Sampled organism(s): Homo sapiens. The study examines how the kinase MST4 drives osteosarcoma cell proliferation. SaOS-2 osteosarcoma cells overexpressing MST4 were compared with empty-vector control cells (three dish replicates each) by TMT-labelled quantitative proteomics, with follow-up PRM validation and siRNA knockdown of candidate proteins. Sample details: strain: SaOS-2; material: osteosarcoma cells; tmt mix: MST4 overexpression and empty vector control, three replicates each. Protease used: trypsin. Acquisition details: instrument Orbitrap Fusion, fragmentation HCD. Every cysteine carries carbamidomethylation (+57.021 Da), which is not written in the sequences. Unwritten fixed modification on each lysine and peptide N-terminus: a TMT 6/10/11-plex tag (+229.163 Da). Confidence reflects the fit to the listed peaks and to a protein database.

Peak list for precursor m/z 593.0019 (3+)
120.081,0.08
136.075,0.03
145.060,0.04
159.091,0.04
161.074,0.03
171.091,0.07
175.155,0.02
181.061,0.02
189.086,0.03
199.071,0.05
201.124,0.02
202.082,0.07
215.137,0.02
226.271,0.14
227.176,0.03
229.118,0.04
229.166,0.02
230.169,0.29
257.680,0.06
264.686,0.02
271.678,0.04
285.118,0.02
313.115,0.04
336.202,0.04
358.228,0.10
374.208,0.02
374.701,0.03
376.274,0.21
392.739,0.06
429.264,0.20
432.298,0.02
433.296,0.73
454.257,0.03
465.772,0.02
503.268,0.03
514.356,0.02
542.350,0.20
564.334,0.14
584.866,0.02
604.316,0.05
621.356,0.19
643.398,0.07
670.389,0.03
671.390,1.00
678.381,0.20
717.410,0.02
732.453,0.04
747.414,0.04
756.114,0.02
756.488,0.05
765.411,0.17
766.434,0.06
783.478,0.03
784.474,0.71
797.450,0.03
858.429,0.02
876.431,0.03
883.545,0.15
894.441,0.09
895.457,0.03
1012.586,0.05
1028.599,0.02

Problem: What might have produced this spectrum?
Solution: QAIELVESGGMGK - confident, 99%

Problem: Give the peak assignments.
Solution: 376.274 -> y_1; 433.296 -> y_2; 564.334 -> y_3; 621.356 -> y_4; 678.381 -> y_5; 765.411 -> y_6; 894.441 -> y_7; 358.228 -> b_1; 429.264 -> b_2; 542.350 -> b_3; 671.390 -> b_4; 784.474 -> b_5; 883.545 -> b_6; 1012.586 -> b_7; 374.208 -> y_6-H2O^2; 876.431 -> y_7-H2O; 514.356 -> a_3; 643.398 -> a_4; 145.060 -> internal SG; 201.124 -> internal VE-CO; 202.082 -> internal SGG; 229.118 -> internal VE; 230.169 -> tag ion